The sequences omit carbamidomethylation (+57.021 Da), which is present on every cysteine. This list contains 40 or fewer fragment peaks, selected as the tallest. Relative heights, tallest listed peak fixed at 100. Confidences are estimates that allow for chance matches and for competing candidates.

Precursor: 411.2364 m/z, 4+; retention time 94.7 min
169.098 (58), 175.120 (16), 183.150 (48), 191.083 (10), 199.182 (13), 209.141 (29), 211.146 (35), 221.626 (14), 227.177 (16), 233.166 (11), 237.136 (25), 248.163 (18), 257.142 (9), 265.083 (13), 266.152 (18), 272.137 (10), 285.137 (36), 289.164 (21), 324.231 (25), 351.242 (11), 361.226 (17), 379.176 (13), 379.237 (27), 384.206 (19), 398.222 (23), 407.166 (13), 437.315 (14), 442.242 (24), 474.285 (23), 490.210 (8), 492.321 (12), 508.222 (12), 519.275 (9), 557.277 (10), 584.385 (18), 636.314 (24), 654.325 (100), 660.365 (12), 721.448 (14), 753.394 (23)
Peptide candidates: {"PAPLLLFHVPDGHTK": "99%"}
Elemental formula: C78H120N20O19 | Explained intensity: 81%
Peak identities:
169.098 58 b2
175.120 16 n/a
183.150 48 PL-CO internal
191.083 10 n/a
199.182 13 LL-CO internal
209.141 29 HV-CO internal
211.146 35 PL internal
221.626 14 y4^2+
227.177 16 LL internal
233.166 11 n/a
237.136 25 HV internal
248.163 18 y2
257.142 9 FH-CO internal
265.083 13 n/a
266.152 18 b3
272.137 10 n/a
285.137 36 FH internal
289.164 21 n/a
324.231 25 PLL internal
351.242 11 a4
361.226 17 b4-H2O
379.176 13 n/a
379.237 27 b4
384.206 19 y10^3+
398.222 23 LFH internal
407.166 13 n/a
437.315 14 PLLL internal
442.242 24 y4
474.285 23 n/a
490.210 8 n/a
492.321 12 b5
508.222 12 PDGHT internal
519.275 9 n/a
557.277 10 y5
584.385 18 PLLLF internal
636.314 24 y6-H2O
654.325 100 y6
660.365 12 n/a
721.448 14 PLLLFH internal
753.394 23 y7

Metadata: In terms of species, the sample is from Bombyx mori. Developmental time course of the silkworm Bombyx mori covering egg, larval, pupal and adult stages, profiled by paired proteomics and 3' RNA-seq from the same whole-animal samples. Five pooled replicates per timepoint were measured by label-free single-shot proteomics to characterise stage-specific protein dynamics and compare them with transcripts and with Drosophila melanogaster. Recorded for this sample: material: whole animal; time: egg, freshly laid (white); stage: egg. Enzyme: trypsin. Note that the data were acquired on Orbitrap Exploris 480 with HCD fragmentation.